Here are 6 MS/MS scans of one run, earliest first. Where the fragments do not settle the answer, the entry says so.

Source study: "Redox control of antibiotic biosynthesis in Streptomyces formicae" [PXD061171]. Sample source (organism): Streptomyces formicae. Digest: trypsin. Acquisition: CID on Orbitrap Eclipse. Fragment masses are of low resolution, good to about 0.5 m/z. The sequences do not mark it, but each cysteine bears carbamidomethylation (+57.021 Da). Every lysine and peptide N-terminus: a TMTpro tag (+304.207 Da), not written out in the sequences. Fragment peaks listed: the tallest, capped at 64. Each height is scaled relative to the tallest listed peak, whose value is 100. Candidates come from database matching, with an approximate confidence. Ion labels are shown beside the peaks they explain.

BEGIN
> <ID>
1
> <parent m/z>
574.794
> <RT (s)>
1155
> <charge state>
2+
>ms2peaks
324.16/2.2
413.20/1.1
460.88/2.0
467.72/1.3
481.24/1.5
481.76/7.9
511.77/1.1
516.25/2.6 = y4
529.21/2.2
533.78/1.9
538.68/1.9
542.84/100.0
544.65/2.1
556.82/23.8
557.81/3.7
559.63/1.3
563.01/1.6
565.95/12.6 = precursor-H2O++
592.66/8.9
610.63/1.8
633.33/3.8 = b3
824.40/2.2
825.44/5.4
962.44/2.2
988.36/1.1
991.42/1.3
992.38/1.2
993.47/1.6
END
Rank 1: AQEHGM(ox)R
Reliability: 60%
Other contenders: something else, probability 40%
Observed mass: 1147.573 Da

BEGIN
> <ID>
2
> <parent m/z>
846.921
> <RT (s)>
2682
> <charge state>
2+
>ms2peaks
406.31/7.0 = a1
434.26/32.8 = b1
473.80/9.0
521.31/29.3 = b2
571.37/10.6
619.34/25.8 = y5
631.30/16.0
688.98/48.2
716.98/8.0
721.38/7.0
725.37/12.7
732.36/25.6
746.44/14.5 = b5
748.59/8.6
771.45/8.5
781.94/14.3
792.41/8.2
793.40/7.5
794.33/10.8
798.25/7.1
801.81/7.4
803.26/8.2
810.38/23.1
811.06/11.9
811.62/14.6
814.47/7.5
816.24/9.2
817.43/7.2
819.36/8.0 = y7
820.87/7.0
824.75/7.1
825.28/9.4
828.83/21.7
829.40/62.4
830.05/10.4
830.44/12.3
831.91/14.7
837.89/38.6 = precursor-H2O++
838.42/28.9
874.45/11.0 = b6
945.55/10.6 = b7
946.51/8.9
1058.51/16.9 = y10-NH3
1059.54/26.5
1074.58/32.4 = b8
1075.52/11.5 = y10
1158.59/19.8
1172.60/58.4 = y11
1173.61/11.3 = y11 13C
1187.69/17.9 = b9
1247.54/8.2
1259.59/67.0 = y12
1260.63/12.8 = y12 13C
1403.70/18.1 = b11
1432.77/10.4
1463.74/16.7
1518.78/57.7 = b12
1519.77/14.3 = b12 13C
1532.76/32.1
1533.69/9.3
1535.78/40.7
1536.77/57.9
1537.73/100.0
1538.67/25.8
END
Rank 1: ESPGAQAELSEDR
Reliability: 99%
Cleavages seen: 10 of 12
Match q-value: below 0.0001
Protein's organism: Streptomyces formicae
Observed mass: 1691.827 Da
Order taken from the database: G4-A5, S10-E11

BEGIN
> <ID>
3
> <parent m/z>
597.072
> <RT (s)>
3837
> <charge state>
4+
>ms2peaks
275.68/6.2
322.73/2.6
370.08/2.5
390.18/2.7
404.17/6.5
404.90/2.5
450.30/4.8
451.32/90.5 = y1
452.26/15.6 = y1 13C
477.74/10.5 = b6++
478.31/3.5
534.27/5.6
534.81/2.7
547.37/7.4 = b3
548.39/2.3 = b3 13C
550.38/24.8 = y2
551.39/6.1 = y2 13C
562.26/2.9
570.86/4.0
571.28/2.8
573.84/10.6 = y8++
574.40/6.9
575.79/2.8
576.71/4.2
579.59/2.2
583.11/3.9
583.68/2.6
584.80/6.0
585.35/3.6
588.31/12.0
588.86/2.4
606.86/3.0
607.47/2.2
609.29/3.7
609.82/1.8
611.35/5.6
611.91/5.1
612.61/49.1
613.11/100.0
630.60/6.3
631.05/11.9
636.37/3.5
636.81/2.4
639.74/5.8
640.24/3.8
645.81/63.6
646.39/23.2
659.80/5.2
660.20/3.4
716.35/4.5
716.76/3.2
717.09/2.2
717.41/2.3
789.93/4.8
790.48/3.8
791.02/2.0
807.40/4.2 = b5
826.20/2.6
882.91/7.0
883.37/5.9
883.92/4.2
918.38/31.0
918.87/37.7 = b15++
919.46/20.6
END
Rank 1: GGQPYFLTAGHCGNAVK
Reliability: 99%
Cleavages seen: 6 of 16
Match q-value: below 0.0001
Protein's organism: Streptomyces formicae
Observed mass: 2384.259 Da
Order taken from the database: G1-Q3, P4-Y5, L7-A9, G10-A15

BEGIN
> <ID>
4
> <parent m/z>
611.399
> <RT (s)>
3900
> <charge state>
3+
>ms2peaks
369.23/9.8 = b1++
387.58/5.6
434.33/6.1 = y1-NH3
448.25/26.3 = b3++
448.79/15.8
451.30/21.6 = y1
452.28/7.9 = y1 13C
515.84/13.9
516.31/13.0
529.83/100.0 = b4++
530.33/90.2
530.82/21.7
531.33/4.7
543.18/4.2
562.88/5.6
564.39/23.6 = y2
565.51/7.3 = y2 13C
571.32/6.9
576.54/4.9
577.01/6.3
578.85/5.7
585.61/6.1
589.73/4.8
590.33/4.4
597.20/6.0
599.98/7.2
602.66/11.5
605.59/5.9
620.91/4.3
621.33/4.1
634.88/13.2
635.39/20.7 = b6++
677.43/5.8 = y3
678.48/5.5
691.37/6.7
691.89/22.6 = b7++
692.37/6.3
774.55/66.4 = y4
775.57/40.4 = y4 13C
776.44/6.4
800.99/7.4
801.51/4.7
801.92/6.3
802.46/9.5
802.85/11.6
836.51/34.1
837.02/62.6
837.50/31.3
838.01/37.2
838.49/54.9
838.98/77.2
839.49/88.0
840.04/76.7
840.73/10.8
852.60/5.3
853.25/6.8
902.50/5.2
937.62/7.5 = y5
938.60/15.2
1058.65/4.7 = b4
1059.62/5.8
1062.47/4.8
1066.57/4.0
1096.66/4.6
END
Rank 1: KSAYPLLK
Reliability: 99%
Cleavages seen: 6 of 7
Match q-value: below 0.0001
Protein's organism: Streptomyces formicae
Observed mass: 1831.175 Da
Order taken from the database: S2-A3

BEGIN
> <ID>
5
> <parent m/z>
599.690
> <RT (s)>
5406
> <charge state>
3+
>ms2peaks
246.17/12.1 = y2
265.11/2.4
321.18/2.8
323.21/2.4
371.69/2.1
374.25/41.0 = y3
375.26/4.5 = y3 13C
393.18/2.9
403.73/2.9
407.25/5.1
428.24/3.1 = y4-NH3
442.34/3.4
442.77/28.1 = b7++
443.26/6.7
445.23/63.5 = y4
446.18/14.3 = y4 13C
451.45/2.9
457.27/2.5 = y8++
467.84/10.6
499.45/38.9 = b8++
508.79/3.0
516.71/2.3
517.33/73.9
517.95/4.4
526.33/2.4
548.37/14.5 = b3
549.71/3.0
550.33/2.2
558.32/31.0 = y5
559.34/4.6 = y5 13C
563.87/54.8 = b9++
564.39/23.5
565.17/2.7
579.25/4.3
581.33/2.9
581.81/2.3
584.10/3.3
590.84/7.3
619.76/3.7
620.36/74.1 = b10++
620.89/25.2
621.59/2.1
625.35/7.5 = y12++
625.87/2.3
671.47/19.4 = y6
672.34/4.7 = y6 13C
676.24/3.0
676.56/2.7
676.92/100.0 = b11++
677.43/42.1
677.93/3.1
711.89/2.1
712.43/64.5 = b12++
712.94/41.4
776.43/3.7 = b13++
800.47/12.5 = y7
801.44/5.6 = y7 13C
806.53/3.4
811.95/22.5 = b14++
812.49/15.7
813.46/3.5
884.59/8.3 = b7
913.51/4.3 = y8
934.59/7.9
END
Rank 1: ATAPPAALELLAQAR
Reliability: 99%
Cleavages seen: 9 of 14
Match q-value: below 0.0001
Protein's organism: Streptomyces formicae
Observed mass: 1796.048 Da
Order taken from the database: A1-A3, P4-A7

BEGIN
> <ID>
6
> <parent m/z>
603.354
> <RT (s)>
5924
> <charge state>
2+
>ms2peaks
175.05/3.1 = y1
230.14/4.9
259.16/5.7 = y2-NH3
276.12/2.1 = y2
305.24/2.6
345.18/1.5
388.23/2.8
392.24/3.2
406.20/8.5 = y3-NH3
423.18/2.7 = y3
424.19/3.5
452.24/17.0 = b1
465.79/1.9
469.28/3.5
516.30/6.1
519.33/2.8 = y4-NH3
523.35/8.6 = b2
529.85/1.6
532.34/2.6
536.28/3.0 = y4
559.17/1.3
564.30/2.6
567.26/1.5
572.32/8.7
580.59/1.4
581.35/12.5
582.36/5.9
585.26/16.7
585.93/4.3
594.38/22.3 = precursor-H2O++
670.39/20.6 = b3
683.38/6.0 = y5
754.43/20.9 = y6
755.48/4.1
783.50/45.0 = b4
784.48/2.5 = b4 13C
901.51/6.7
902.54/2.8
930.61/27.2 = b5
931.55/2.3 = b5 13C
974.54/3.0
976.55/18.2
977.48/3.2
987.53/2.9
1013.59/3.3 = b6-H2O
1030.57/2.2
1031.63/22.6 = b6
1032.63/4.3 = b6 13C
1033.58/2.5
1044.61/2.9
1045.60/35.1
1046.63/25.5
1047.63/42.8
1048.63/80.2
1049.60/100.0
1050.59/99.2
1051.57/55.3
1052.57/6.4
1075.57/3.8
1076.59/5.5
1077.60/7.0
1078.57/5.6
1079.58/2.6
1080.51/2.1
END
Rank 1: FAFLFTR
Reliability: 99%
Cleavages seen: 6 of 6
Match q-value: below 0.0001
Protein's organism: Streptomyces formicae
Observed mass: 1204.693 Da
Order taken from the database: none